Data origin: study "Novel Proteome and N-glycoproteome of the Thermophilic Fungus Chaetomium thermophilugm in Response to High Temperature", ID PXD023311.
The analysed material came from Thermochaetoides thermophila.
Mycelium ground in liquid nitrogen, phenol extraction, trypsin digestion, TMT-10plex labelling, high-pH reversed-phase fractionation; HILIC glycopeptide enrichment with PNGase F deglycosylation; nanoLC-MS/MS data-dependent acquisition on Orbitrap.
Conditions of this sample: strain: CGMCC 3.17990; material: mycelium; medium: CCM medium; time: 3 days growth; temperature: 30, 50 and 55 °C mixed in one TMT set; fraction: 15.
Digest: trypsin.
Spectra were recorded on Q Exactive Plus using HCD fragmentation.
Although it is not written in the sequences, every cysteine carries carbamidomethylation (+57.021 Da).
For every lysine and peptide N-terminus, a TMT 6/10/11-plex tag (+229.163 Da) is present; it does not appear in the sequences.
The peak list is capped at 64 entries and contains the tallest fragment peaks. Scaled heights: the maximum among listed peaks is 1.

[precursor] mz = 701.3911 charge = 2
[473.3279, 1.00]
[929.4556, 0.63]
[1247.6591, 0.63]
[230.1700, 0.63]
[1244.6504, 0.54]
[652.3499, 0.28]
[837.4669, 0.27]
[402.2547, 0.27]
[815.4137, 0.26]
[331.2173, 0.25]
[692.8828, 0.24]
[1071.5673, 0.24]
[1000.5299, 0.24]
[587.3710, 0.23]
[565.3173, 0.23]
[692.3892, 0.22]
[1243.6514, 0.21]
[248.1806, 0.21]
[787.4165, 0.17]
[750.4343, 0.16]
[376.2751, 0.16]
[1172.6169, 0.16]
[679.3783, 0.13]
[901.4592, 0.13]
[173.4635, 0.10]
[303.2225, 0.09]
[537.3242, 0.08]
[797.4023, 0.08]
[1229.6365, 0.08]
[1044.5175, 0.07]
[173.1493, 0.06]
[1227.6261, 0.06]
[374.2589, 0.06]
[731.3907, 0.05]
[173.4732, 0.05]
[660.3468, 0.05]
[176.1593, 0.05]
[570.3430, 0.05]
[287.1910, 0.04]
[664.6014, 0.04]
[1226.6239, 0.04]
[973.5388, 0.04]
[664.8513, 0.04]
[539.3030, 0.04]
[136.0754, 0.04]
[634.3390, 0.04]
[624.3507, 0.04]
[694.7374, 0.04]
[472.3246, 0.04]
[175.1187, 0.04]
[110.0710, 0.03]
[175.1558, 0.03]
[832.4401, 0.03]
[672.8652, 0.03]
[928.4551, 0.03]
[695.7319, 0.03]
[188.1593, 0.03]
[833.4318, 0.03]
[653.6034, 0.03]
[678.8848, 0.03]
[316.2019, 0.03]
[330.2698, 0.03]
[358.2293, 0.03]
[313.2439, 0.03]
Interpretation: TAYSYNPK (0.99)
Molecular formula: C59[13C]8H102N12[15N]2O18
Backbone bonds with an ion: 7 of 7
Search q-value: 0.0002
From protein: Dolichyl-diphosphooligosaccharide--protein glycosyltransferase subunit WBP1 (CTHT_0008130, G0RZZ1)
Species: Chaetomium thermophilum
Neutral mass: 1400.768 Da
Order taken from the database: none
Identified fragments:
Imm-Y: 136.0754
cleaved tag: 230.1700
a1: 303.2225
b1: 331.2173
a2: 374.2589
y1: 376.2751
b2: 402.2547
y2: 473.3279
a3: 537.3242
b3: 565.3173
y3-NH3: 570.3430
y3: 587.3710
a4: 624.3507
b4-H2O: 634.3390
b4: 652.3499
parent-H2O++: 692.3892
parent-NH3++: 692.8828
y4: 750.4343
a5: 787.4165
b5-H2O: 797.4023
b5: 815.4137
y5: 837.4669
a6: 901.4592
b6: 929.4556
y6: 1000.5299
y7: 1071.5673